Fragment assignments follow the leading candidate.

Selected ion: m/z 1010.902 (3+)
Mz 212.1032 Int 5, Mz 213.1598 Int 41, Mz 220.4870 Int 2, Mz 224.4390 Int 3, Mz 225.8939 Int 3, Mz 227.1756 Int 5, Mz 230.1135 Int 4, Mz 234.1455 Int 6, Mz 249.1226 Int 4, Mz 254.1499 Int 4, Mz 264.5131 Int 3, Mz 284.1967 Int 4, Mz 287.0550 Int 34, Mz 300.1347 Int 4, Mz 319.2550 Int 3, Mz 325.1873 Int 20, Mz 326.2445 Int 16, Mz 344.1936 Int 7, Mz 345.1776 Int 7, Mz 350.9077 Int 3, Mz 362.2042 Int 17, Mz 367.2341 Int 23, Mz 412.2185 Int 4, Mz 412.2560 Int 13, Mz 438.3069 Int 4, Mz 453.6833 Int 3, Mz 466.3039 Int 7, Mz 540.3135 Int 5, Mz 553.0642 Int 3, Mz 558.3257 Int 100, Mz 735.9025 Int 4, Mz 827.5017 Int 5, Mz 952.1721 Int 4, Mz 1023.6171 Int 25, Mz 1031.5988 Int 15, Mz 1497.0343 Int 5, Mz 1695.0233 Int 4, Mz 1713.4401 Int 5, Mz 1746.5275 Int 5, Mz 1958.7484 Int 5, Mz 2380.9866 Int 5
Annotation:
234.1455: y2
362.2042: y3
558.3257: y5
827.5017: y8
1023.6171: y10
213.1598: b2
326.2445: b3
1031.5988: b12
344.1936: y3-H2O
345.1776: y3-NH3
540.3135: y5-H2O
735.9025: b17-H2O(2+)
227.1756: II internal
249.1226: FT internal
254.1499: GVP internal
325.1873: PVQ internal
367.2341: PVLG internal
412.2185: PVQS internal
466.3039: PVLGV internal
Putative peptide: VIIAGAGGAAHLPGMTAAFTSLPVLGVPVQSK
Assignment confidence: probable, 90%
Mods: none
Theoretical neutral mass: 3029.6736 Da
Share of listed intensity explained: 72%
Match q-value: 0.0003
Precursor neutral mass: 3029.684 Da
Residues whose order the peaks leave open: V1-I2, A4-L12, P13-L22, P23-V24, L25-V27, P28-V29, S31-K32

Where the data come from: In terms of species, the sample is from Vibrio anguillarum. The study examines how the fish pathogen Vibrio anguillarum adapts its proteome to conditions mimicking vibriosis: growth phase, oxidative stress, iron limitation and exposure to salmon serum (complement). Cell pellets and secretomes were profiled by label-free proteomics. The enzyme used for digestion was trypsin. MS instrument: Q Exactive | fragmentation: HCD.